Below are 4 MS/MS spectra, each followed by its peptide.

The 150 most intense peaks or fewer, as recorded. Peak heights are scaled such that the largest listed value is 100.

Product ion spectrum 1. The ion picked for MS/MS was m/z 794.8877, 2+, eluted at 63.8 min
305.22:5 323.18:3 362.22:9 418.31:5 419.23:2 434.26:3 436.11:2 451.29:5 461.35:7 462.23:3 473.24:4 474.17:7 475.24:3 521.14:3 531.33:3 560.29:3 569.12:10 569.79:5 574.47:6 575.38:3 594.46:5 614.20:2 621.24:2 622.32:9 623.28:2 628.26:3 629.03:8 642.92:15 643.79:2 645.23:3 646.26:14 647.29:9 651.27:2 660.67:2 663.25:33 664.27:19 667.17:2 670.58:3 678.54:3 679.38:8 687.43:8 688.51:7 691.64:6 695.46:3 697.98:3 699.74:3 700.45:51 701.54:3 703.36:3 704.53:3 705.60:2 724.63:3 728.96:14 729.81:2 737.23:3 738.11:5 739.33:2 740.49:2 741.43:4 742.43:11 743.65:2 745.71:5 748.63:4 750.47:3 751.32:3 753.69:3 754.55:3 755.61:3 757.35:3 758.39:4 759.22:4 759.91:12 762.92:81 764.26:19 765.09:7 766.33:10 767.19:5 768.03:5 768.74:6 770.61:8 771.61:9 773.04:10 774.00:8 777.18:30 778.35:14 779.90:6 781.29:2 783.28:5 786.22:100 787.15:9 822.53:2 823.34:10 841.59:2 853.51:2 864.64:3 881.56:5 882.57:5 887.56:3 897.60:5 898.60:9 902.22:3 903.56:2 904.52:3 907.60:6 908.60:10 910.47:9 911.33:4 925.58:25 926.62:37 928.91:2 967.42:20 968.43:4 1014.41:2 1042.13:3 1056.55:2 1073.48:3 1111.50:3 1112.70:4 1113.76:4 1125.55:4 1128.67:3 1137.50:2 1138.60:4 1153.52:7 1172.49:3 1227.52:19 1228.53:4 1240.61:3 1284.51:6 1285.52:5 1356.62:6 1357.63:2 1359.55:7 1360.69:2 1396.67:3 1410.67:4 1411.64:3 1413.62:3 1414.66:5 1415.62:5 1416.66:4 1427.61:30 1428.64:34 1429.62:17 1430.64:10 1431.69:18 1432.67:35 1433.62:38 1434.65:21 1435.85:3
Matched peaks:
436.11	y4
1227.52	y12
362.22	b1
1153.52	b9
1240.61	b10
1414.66	b12
1396.67	b12-H2O
622.32	y5 or b3
766.33	y7 or b5
823.34	y8 or b6
910.47	y9 or b7
967.42	y10 or b8
786.22	p-H2O^2
1228.53	y12 M+1
1415.62	b12 M+1
Peptide: (tmtpro)-GPYGSGSGWSSSR
Confidence: very likely, 90%

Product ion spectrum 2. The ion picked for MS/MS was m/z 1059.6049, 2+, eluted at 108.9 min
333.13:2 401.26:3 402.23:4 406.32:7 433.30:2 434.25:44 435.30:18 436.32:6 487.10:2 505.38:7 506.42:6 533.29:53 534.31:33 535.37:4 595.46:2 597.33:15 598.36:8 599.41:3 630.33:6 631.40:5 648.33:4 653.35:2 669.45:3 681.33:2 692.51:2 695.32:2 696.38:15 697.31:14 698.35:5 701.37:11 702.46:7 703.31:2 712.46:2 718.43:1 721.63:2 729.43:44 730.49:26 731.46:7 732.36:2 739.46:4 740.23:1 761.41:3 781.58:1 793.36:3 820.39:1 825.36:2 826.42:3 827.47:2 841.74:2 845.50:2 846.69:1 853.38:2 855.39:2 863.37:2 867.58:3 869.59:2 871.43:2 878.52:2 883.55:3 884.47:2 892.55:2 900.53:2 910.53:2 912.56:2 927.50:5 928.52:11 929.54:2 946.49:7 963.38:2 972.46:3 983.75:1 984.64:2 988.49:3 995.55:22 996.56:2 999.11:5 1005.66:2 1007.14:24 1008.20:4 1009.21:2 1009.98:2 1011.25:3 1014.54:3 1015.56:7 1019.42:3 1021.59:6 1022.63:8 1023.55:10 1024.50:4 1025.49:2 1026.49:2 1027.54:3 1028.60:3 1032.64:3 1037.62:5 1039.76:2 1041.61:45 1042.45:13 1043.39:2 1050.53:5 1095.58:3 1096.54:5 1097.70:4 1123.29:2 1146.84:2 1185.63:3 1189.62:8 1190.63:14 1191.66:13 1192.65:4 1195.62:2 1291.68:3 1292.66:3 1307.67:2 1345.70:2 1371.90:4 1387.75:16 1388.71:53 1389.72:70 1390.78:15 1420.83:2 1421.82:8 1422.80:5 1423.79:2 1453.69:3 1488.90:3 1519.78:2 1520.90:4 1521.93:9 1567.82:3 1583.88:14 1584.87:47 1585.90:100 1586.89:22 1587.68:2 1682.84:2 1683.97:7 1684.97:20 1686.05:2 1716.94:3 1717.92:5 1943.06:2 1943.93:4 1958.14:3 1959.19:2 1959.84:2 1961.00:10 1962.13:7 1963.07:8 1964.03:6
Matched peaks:
401.26	y3
597.33	y5
696.38	y6
1021.59	y9
1189.62	y11
1387.75	y13
1583.88	y15
434.25	b1
533.29	b2
630.33	b3
729.43	b4
826.42	b5
927.50	b6
1095.58	b8
1192.65	b9
1291.68	b10
1420.83	b11
1519.78	b12
406.32	a1
505.38	a2
701.37	a4
730.49	b4 M+1
827.47	b5 M+1
Peptide: (tmtpro)-EVPVPTPAPVEVPVPER at M+2
Confidence: near certain, 99%

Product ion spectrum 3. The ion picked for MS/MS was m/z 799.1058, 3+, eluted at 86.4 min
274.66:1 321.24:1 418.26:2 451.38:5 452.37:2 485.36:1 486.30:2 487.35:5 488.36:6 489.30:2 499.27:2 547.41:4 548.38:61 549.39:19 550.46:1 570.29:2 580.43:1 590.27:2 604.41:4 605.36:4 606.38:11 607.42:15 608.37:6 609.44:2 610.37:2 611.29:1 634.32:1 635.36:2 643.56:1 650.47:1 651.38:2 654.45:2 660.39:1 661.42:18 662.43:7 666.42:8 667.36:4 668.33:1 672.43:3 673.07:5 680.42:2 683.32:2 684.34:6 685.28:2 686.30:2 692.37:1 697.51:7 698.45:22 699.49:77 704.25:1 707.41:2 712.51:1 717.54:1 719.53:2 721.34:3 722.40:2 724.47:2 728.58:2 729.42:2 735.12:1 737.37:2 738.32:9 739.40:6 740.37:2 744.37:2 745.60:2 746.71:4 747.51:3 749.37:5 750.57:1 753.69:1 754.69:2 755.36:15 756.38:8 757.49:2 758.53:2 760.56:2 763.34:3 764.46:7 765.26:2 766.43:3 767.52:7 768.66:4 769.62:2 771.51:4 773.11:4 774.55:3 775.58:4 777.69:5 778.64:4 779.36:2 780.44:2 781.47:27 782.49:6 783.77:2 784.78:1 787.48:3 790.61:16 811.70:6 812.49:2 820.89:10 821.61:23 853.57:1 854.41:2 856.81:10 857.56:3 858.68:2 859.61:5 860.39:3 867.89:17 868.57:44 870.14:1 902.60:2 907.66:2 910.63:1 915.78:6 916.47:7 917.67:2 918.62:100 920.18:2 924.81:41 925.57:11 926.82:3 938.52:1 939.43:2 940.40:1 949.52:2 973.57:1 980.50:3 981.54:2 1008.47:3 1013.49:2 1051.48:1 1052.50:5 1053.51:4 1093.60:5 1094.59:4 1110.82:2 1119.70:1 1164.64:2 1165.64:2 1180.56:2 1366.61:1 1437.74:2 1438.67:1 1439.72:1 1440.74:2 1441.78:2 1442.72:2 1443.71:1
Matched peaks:
451.38	y1
548.38	y2
661.42	y3
774.55	y4
820.89	y12^2
856.81	y13^2
684.34	b7
755.36	b8
939.43	b10
1052.50	b11
867.89	b17^2
924.81	b18^2
737.37	b8-H2O
738.32	b8-NH3 or b15-H2O^2
452.37	y1 M+1
549.39	y2 M+1
662.43	y3 M+1
685.28	b7 M+1
756.38	b8 M+1
940.40	b10 M+1
Peptide: NAGQQGQAPSLGQQQQILPK(tmtpro)
Confidence: near certain, 98%

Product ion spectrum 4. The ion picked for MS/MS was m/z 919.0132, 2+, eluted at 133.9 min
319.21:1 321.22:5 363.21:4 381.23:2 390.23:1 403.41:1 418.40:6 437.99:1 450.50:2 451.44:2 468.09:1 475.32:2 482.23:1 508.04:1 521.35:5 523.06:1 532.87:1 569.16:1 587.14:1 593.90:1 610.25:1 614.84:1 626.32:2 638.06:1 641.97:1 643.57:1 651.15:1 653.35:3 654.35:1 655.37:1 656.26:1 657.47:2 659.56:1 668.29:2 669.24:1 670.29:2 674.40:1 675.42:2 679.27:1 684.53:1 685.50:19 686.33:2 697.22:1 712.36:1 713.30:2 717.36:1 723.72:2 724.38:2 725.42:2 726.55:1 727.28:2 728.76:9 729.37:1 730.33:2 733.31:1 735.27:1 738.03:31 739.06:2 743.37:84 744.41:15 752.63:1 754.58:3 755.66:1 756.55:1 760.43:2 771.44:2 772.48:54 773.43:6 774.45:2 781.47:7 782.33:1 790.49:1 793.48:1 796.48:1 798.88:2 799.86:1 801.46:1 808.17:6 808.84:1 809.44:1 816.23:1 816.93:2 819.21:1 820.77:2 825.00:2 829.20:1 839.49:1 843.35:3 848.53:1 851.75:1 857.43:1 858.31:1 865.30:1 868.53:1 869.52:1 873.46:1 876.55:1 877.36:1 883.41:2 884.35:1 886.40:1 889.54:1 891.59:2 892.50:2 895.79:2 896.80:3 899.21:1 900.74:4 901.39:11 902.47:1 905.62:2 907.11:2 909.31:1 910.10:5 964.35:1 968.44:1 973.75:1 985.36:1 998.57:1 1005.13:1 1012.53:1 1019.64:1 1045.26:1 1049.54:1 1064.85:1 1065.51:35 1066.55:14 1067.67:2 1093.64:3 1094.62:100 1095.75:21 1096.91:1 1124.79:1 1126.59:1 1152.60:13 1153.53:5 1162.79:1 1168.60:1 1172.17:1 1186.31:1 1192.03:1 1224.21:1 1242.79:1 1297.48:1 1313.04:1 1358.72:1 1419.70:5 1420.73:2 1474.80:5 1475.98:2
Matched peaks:
363.21	y3
743.37	y7
1065.51	y10
1152.60	y11
1419.70	y14
418.40	b1
685.50	b4
772.48	b5
1094.62	b8
1474.80	b12
754.58	b5-H2O
910.10	p-H2O^2
686.33	b4 M+1
744.41	y7 M+1
755.66	b5-H2O M+1
773.43	b5 M+1
1066.55	y10 M+1
1095.75	b8 M+1
1153.53	y11 M+1
1420.73	y14 M+1
1475.98	b12 M+1
Peptide: (tmtpro)-LGPISPPQPPSVSAW
Confidence: near certain, 99%

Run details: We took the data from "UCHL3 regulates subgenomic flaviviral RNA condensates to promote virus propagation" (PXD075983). Sample origin: Homo sapiens. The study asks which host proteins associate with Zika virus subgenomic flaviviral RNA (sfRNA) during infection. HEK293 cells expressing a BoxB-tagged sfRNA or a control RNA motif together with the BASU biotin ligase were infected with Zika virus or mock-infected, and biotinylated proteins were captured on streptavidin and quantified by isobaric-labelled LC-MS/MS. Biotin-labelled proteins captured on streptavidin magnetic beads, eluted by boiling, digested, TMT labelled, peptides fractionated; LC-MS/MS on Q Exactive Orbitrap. Sample details: strain: HEK293; material: streptavidin pulldown of cell lysate; extract: biotinylated proteins (BASU proximity labelling, streptavidin enrichment); mixed conditions: ZIKV sfRNA-BoxB or control RNA motif, Zika virus or mock infection. The protease here was trypsin. The instrument in this experiment was Q Exactive HF; ions were fragmented by CID. The fragment scans are low resolution (about ±0.5 m/z).